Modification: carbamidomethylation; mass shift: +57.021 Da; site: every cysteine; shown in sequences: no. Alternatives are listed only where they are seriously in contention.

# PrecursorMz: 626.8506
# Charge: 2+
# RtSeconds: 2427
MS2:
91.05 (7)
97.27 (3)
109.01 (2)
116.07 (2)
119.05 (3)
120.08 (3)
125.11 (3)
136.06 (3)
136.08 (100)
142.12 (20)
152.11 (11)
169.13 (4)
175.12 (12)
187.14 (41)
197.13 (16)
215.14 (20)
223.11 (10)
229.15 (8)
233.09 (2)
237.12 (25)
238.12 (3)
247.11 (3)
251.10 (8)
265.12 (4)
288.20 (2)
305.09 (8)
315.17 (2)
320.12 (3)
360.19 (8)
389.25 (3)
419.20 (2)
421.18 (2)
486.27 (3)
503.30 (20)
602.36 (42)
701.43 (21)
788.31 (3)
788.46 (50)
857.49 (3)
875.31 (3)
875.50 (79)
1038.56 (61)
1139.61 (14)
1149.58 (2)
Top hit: LTYSSVVNTIR
P(correct): 99%
Alternative assignments: none
Mods: none | Elemental formula: C55H93N15O18 | Share of listed intensity explained: 85% | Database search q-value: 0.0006 | Organism: Sordaria macrospora | Residues whose order the peaks leave open: none
Matched peaks: 136.08 immonium Y | 175.12 y1 | 187.14 a2 | 197.13 b2-H2O | 215.14 b2 | 223.11 internal YS-CO | 233.09 internal YS-H2O | 237.12 internal TY-CO | 247.11 internal TY-H2O | 251.10 internal YS | 265.12 internal TY | 288.20 y2 | 315.17 internal VNT | 360.19 b3-H2O | 389.25 y3 | 486.27 y4-NH3 | 503.30 y4 | 602.36 y5 | 701.43 y6 | 788.46 y7 | 857.49 y8-H2O | 875.50 y8 | 1038.56 y9 | 1139.61 y10

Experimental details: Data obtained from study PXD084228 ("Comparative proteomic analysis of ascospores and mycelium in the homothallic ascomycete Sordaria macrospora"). The sample material stems from Sordaria macrospora. Conditions of this sample: genotype: wild type; medium: SWG medium. Digested with trypsin. Note that the data were acquired on Q Exactive HF with HCD fragmentation.